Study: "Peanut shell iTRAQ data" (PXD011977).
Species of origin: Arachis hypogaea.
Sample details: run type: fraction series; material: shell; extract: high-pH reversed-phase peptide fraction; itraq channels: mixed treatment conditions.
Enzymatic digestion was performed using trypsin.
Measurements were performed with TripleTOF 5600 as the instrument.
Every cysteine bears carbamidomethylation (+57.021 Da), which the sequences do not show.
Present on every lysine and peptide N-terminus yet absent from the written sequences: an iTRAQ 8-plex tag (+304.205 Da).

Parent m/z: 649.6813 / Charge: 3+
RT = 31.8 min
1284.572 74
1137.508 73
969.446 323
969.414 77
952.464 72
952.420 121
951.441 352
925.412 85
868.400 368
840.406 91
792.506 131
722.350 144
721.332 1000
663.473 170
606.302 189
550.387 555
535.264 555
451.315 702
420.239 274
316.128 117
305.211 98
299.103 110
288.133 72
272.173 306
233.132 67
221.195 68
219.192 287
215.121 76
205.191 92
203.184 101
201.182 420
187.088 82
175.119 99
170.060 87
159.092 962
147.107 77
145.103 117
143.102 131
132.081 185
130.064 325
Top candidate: DDADFTWEIVK, 99%
Formula: C75[13C]14H135N19[15N]2O27 | Theoretical neutral mass: 1946.0247 Da | Precursor error: -1.3 ppm | Share of listed intensity explained: 66% | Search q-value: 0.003 | Taxon: Arachis hypogaea | Residues the ladder does not order: none
Matched peaks:
  159.092 W immonium
  288.133 internal TW
  305.211 cleaved tag
  316.128 internal WE
  420.239 b1
  451.315 y1
  535.264 b2
  550.387 y2
  606.302 b3
  663.473 y3
  721.332 b4
  792.506 y4
  840.406 a5
  868.400 b5
  951.441 b6-H2O
  969.446 b6
  1137.508 b7-H2O
  1284.572 b8